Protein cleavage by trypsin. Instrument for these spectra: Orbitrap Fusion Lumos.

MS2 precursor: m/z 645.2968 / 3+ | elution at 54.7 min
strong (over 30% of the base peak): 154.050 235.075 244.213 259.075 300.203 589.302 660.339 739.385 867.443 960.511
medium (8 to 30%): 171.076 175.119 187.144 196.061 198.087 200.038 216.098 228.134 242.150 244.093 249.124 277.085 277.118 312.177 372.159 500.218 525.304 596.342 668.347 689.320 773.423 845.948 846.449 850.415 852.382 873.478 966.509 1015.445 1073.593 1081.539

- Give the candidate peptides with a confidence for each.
  SM[+15.9949]LNEDFDVQANELHR [99%]

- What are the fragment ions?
  b2-64	171.076
y1	175.119
b2	235.075
y2	312.177
y5	668.347
y6	739.385
y7	867.443
y8	966.509
y9	1081.539

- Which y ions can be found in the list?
  y1, y2, y5, y6, y7, y8 and y9.

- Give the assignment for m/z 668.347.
  The m/z 668.347 peak is y5, meaning the last 5 residues (NELHR), charge 1+.

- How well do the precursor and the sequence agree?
  Computed m/z 645.2951, giving +2.6 ppm error.